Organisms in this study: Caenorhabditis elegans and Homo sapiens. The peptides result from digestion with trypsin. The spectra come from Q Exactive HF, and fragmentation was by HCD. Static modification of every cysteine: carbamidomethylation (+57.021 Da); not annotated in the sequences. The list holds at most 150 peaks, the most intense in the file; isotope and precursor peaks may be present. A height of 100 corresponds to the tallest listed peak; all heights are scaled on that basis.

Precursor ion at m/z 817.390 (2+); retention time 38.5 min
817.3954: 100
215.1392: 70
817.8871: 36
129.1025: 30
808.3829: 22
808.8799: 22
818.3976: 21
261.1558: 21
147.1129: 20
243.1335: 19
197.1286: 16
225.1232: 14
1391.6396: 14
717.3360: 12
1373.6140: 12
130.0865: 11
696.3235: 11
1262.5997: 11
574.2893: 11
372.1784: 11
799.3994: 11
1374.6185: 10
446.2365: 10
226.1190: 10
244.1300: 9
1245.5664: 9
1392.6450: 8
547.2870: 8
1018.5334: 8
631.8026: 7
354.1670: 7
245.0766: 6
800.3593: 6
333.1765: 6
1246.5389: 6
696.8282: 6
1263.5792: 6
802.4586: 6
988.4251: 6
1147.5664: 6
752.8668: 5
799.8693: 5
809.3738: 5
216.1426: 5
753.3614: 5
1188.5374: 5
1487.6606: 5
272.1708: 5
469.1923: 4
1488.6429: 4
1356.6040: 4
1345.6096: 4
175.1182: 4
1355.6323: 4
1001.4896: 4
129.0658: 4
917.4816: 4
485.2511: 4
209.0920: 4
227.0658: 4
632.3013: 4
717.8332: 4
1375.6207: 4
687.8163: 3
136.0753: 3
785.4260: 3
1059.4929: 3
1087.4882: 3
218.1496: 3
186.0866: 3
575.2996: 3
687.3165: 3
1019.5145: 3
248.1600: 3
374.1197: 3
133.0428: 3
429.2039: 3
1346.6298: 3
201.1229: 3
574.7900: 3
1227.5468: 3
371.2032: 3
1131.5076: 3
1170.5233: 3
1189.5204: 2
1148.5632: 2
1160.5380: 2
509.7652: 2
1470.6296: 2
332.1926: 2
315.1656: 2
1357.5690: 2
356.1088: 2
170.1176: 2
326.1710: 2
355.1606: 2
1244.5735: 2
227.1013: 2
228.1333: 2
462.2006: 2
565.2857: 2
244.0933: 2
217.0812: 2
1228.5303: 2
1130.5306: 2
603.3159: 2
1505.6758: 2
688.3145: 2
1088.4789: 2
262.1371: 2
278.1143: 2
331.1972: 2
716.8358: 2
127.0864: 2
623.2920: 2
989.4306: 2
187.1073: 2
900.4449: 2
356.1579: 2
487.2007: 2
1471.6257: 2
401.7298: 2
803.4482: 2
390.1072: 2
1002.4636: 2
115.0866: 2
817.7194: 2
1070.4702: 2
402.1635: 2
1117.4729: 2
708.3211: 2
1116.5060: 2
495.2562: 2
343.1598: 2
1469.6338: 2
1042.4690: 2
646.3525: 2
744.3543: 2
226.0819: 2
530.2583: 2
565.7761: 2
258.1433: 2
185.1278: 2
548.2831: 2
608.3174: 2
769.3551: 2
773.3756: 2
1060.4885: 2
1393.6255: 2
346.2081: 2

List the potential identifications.
EIEDETDRVTGQNK
Confidence: almost certain, 99%

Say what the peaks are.
y1-18	129.10
y1-17	130.09
y1	147.11
int(GQ)	186.09
int(VT)	201.12
a2	215.14
a2+i	216.14
int(TD)	217.08
b2-18	225.12
int(ED-18)	227.07
b2	243.13
y2-17	244.13
int(ED)	245.08
int(VTG)	258.14
y2	261.16
b3-18	354.17
int(EDE-18)	356.11
y3-18	371.20
b3	372.18
int(EDE)	374.12
y7(2+)	401.73
y4-17	429.20
y4	446.24
b4-18	469.19
b4	487.20
y9(2+)	509.77
y5-17	530.26
y5	547.29
y10-18(2+)	565.29
y10-17(2+)	565.78
y10(2+)	574.29
y10(2+)+i	574.79
b11(2+)	623.29
y11(2+)	631.80
y11(2+)+i	632.30
y6	646.35
b12(2+)	687.32
y12-17(2+)	687.82
y12-17(2+)+i	688.31
y12(2+)	696.32
y12(2+)+i	696.83
y13-17(2+)	744.35
y13(2+)	752.87
y7-17	785.43
y7	802.46
prec-18(2+)	808.38
prec-18(2+)+i	808.88
y8-17	900.44
y8	917.48
b8	988.43
b8+i	989.43
y9-17	1001.49
y9	1018.53
a9	1059.49
a9+i	1060.49
b9-17	1070.47
b9	1087.49
y10-17	1130.53
y10	1147.57
y10+i	1148.56
a10	1160.54
b10-18	1170.52
b10	1188.54
b11-18	1227.55
b11-17	1228.53
y11-18	1244.57
b11	1245.57
y11	1262.60
b12-17	1356.60
b12	1373.61
b12+i	1374.62
b12+2i	1375.62
y12	1391.64
y12+i	1392.65
b13-18	1469.63
b13-17	1470.63
b13-17+i	1471.63
b13	1487.66